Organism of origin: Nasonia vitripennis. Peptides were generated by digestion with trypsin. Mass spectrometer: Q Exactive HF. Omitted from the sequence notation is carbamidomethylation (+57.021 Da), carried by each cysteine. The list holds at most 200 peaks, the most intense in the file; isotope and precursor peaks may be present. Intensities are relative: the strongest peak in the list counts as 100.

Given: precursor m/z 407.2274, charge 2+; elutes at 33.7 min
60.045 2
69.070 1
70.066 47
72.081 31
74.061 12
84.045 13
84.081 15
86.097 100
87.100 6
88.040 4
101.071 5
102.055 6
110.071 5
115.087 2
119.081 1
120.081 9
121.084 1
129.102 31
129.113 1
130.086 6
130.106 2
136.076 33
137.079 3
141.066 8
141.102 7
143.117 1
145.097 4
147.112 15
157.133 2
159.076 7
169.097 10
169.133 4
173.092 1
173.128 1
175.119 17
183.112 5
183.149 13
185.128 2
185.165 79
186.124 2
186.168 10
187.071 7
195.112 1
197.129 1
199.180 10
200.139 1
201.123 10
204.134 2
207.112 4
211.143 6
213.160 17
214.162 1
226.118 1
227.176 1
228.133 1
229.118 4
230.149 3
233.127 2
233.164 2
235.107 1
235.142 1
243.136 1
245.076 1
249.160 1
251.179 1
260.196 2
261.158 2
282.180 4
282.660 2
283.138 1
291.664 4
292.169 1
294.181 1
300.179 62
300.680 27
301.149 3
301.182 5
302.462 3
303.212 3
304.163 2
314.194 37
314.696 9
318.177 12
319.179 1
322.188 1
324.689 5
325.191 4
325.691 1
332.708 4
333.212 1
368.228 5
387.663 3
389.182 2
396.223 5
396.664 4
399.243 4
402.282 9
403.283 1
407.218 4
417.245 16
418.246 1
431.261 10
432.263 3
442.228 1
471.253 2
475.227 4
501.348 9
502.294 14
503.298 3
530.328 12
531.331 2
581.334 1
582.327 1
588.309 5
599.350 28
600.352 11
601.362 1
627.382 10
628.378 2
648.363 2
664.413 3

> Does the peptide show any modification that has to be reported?
None to report.

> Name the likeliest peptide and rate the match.
ADPLLER (prob. 98%)

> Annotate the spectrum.
imm(L/I)	86.097
imm(P)	70.066
y5^2	314.194
y1	175.119
y3	417.245
imm(E-H2O)	84.045
y4	530.328
y5	627.382
y5^2 iso1	314.696
a2	159.076
b2	187.071
imm(E)	102.055
imm(L/I) iso1	87.100
imm(D)	88.040
y2	304.163
y4 iso1	531.331
y3 iso1	418.246
imm(R)	129.113
Apparently also in the isolation window: VIPALNGK, 2+, precursor 406.25. Ions: y1 147.112, y2 204.134, b2 213.160, y3 318.177, y4 431.261, y5 502.294, y6 599.350